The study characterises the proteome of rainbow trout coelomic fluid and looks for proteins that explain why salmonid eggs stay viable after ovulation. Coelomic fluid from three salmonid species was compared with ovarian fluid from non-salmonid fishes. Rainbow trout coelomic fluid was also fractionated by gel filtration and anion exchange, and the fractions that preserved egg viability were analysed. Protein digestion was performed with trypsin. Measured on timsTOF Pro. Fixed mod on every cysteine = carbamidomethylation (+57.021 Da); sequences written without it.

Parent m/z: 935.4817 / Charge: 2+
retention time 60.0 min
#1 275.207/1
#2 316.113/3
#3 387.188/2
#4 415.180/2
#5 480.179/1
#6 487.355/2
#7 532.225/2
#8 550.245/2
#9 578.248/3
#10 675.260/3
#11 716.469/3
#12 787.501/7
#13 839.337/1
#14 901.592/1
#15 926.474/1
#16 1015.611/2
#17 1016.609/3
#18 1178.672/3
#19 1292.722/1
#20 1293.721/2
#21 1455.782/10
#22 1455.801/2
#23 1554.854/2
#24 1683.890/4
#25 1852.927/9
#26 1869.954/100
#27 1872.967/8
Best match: GEEVYNYDIATQLVKK 99%
Modifications: none; Molecular formula: C84H132N20O28; Theoretical neutral mass: 1868.9520 Da; Precursor error: -1.7 ppm; Explained intensity: 85%; Bond coverage: 10 of 15; Source protein: Hemopexin (hpxb, A0A1S3MVQ2)
Fragment ions: 275.207 [y2], 316.113 [b3], 387.188 [a4], 415.180 [b4], 487.355 [y4], 550.245 [a5], 578.248 [b5], 675.260 [b6-NH3], 716.469 [y6], 787.501 [y7], 926.474 [precursor-H2O++], 1015.611 [y9], 1178.672 [y10], 1292.722 [y11], 1293.721 [y11 isotope], 1455.782 [y12], 1554.854 [y13], 1683.890 [y14], 1869.954 [precursor]